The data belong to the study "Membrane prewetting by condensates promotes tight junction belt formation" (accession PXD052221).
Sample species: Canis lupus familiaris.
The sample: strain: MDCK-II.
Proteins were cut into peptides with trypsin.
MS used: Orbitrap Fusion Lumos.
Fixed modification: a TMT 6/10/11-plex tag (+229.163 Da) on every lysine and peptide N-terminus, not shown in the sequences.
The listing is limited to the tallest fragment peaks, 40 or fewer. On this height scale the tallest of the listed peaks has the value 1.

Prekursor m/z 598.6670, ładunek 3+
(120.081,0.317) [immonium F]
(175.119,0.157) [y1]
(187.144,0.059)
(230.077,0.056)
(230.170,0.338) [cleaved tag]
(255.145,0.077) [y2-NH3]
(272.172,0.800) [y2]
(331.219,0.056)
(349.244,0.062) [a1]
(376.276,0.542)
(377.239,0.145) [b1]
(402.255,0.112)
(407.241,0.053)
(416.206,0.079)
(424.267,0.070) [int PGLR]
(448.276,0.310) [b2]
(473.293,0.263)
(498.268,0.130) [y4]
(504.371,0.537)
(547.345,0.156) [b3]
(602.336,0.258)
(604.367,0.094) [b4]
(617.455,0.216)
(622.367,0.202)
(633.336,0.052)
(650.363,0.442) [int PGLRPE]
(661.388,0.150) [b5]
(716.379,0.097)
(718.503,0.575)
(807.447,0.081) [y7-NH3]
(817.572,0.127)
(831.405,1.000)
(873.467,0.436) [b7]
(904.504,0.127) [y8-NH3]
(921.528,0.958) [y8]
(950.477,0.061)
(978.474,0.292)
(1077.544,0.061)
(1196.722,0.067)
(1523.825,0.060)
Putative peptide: FAVGGPDPGLRPEPR [near certain]
Mods: only the fixed ones
Molecular formula: C78[13C]4H129N22[15N]O22
Calculated monoisotopic mass: 1792.9787 Da
Error: +0.3 ppm
Intensity explained: 50%
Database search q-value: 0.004
Measured neutral mass: 1792.979 Da
Cleavage: one end was not made by the enzyme
Order not shown by the fragments: P6-D7, P8-R11, P12-E13